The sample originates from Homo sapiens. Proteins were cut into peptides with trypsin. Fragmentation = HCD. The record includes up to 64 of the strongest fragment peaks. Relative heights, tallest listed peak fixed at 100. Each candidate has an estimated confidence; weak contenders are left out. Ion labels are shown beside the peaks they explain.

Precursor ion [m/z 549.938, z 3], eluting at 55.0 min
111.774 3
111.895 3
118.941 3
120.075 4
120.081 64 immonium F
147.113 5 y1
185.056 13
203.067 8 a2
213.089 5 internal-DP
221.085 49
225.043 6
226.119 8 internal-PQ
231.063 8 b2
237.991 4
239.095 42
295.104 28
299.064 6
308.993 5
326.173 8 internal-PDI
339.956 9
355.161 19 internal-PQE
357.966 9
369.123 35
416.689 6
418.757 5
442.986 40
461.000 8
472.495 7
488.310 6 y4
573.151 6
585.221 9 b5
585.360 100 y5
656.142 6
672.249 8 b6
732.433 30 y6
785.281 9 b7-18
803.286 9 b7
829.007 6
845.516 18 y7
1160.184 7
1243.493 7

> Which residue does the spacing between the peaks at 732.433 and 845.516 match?
A gap of 113.083 fits leucine or isoleucine (L/I), residue mass 113.084.

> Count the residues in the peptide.
Peptide length = 14 residues.

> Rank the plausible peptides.
DDPQESMLFPDILK
Estimated confidence: 0.99

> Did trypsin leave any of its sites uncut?
None present.

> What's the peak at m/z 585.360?
m/z 585.360 represents y5, namely the last 5 residues (PDILK), charge 1+.

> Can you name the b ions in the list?
b2, b5, b6 and b7.